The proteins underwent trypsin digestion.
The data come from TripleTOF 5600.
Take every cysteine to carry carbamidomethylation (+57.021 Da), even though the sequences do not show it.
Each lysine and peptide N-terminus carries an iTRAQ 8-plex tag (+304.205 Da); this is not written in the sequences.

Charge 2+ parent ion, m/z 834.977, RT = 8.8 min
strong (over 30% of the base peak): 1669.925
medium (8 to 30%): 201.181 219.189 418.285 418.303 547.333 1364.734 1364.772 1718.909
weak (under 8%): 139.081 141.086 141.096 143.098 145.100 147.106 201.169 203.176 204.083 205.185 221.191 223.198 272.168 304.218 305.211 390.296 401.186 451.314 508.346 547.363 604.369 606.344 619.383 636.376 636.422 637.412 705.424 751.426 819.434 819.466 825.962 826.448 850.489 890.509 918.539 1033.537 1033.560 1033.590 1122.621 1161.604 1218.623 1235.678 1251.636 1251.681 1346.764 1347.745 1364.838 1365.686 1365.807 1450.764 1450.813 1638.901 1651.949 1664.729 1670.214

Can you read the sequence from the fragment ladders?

Precursor record: m/z 834.977 | charge 2+ | neutral mass 1667.939 Da.

In the y series, reading runs from the C-terminus and begins at water plus a proton (19.018):
y1 451.314: +432.296 = K(+304.21)
y2 508.346: +57.032 = G
y4 751.426: +243.080 = a gap that fits D + Q, or E + N (order open)
y5 850.489: +99.063 = V
y? 1122.621: +272.132 = an unassigned stretch
Final y -> MH+: 546.33 = a gap that fits E + L/I, or N + Q, after taking off the terminal +304.21 (order open)

Stepping through the b ions from the N-terminus, beginning from a proton (1.007):
b1 418.303: +417.296 = L/I with the terminal +304.21
b2 547.333: +129.030 = E
b3 604.369: +57.036 = G
b5 819.466: +215.097 = a gap that fits N + T, or Q + S (order open)
b? 1161.604: +342.138 = an unassigned stretch
b? 1218.623: +57.019 = G
From the final b ion to the whole peptide (MH+ minus water): 432.31 = K(+304.21)

The steps fix LEG[gap 215.097]V[gap 243.080]GK, where a mass stands for residues that they leave open. Mass does not tell L from I, so L stands for either.

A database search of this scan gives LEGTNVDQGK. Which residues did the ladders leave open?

215.097: TN, 215.091 by calculation
243.080: DQ, 243.086 by calculation
Calculated mass 1667.930 Da; observed 1667.939 Da.

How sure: very high, 99%
Explained peaks: 305.21 -> cleaved tag; 390.30 -> a1; 418.30 -> b1; 451.31 -> y1; 508.35 -> y2; 547.33 -> b2; 604.37 -> b3; 619.38 -> y3-NH3; 751.43 -> y4; 819.47 -> b5; 825.96 -> prec-H2O²⁺; 826.45 -> prec-NH3²⁺; 850.49 -> y5; 1033.54 -> b7; 1122.62 -> y8; 1161.60 -> b8; 1218.62 -> b9; 1251.64 -> y9